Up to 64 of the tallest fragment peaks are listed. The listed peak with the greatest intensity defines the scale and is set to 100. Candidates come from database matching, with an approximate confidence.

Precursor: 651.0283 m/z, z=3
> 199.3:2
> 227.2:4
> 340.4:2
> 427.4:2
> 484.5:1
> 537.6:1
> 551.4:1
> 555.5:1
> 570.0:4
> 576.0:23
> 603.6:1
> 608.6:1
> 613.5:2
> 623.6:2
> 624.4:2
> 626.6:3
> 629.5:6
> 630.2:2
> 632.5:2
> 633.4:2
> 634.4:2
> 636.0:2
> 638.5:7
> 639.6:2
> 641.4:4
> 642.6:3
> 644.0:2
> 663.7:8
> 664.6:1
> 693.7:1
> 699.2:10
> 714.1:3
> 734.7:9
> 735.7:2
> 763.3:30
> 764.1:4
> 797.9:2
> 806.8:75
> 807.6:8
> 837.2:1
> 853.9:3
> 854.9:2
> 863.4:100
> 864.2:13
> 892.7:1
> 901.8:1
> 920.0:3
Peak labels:
y11++: 663.7
y12++ +A: 699.2
y13++ +A: 734.7
y14++ +G: 763.3
y15++ +S: 806.8
y16++ +I: 863.4
y16+++: 576.0
b2+ +LL: 227.2
b3+ +I: 340.4
b4+ +S: 427.4
b7+ +GAA: 626.6
a2+: 199.3
Best hit: LLISGAAPLADHVEEFLR
Assignment confidence: 90%
Next best: n/a
Mods: none; Chemical formula: C89H143N23O26; Calculated mass: 1950.0575 Da; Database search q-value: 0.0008; Order taken from the database: P8-R18

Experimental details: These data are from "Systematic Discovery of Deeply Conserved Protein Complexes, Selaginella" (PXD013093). Sample organism: Selaginella moellendorffii. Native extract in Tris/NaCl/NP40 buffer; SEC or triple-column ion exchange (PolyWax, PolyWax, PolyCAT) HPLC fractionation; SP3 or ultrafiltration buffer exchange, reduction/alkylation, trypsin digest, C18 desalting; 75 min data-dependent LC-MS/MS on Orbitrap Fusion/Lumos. Conditions of this sample: run type: fraction series; material: green tissue; extract: native protein extract, size exclusion chromatography; fraction: SEC fraction 04. Peptides were generated by digestion with trypsin. Mass spectrometer used: Orbitrap Fusion Lumos. Fragment masses are of low resolution, good to about 0.5 m/z.